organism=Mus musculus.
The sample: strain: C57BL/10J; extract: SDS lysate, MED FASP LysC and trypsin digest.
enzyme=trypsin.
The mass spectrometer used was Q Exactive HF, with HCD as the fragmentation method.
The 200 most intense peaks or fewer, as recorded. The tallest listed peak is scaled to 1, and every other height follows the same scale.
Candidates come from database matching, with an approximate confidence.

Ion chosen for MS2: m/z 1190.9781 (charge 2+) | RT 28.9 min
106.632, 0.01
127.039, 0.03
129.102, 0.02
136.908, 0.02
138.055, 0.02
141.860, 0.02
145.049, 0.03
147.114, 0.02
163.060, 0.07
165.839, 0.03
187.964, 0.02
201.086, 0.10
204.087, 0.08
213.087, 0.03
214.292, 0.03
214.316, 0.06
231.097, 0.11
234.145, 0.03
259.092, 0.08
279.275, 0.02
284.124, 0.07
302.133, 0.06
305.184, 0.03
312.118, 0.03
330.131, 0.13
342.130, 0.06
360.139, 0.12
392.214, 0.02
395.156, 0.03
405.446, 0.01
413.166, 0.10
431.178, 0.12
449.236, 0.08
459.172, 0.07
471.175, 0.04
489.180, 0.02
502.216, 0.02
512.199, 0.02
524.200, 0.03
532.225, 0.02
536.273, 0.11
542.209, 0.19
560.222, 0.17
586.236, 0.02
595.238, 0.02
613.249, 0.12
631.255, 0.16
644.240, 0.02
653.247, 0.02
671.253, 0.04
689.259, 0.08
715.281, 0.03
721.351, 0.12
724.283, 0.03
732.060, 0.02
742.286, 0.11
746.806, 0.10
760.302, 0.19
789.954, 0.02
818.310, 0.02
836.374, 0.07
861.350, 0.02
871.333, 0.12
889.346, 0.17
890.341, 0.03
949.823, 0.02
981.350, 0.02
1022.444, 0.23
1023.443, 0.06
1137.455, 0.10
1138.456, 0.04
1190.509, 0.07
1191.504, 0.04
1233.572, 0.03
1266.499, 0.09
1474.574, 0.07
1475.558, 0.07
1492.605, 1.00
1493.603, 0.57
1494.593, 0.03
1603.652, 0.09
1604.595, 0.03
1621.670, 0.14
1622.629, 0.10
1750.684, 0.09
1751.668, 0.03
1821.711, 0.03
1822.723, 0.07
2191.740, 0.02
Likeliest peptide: AETEEAEEPEEDGEDNASGSASK, high, 99%
Mods: none; Chemical formula: C92H141N25O49; Monoisotopic mass: 2379.9310 Da; Error: +4.5 ppm; Source protein: Microtubule-associated protein 1B (Map1b, P14873); Position in protein: 943-965; Taxon: Mus musculus; Observed mass: 2379.942 Da; Order not shown by the fragments: A1-E2, P9-E10, G13-E14, N16-A17
Annotated peaks: y1-H2O 129.102 | y1 147.114 | b2 201.086 | internal-ET-H2O 213.087 | internal-ET 231.097 | y2 234.145 | internal-EE 259.092 | b3-H2O 284.124 | b3 302.133 | y3 305.184 | internal-EEA-H2O 312.118 | internal-EEA 330.131 | internal-ETE-H2O 342.130 | internal-ETE 360.139 | y4 392.214 | b4-H2O 413.166 | b4 431.178 | y5 449.236 | internal-EEAE 459.172 | internal-PEED 471.175 | internal-ETEE 489.180 | a5 532.225 | y6 536.273 | b5-H2O 542.209 | b5 560.222 | b6-H2O 613.249 | b6 631.255 | y8 721.351 | b7-H2O 742.286 | y15²⁺ 746.806 | b7 760.302 | y9 836.374 | a8 861.350 | b8-H2O 871.333 | b8 889.346 | y11 1022.444 | y11 iso1 1023.443 | y12 1137.455 | y12 iso1 1138.456 | y13 1266.499 | y15-H2O 1474.574 | y15-NH3 1475.558 | y15 1492.605 | y15 iso1 1493.603 | y16-H2O 1603.652 | y16-NH3 1604.595 | y16 1621.670 | y17 1750.684 | y18 1821.711